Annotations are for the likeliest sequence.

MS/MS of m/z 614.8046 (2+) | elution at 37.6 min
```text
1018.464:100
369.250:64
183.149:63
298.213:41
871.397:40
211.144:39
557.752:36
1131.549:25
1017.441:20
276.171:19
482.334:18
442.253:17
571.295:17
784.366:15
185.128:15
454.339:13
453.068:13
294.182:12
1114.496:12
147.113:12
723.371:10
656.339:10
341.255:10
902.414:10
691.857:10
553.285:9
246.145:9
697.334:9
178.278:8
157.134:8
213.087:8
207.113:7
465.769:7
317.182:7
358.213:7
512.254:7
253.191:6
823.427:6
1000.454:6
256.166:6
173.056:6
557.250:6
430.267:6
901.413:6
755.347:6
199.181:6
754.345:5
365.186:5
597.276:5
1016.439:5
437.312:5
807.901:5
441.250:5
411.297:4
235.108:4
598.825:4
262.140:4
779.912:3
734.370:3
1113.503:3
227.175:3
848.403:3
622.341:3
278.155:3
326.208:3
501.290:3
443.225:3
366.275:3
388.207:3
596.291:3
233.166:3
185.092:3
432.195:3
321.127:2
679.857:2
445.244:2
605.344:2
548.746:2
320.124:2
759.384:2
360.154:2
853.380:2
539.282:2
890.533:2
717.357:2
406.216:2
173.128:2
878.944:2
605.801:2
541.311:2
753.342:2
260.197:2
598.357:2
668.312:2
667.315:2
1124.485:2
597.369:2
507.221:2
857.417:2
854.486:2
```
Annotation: y1 +K at 147.113, y2 +M at 278.155, y3 +S at 365.186, y4 +F at 512.254, y6 +GQ at 697.334, y7 +S at 784.366, y8 +S at 871.397, y9 +F at 1018.464, y10 +L at 1131.549, b2 +PL at 211.144, b3 +F at 358.213, b4 +S at 445.244, b7 +SGQ at 717.357, y8-H2O at 853.380, y9-H2O at 1000.454, a2 at 183.149, prec-H2O++ at 605.801, internal-SSGQ at 360.154
Candidate sequences:
- PLFSSGQFSMK (0.99)
Modified residues: none
Elemental formula: C56H85N13O16S
Precursor mass error: -0.9 ppm
Intensity explained: 36%
From protein: Outer kinetochore KNL1 complex subunit KNL1 (KNL1, Q8NG31)
Precursor neutral mass: 1227.595 Da
Order not fixed by the main ion series: G6-Q7

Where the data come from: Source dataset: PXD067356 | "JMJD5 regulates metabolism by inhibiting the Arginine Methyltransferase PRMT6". Organisms in this study: Homo sapiens and Mus musculus. Digested with trypsin. Fragmentation by HCD; spectra measured on Orbitrap Fusion Lumos.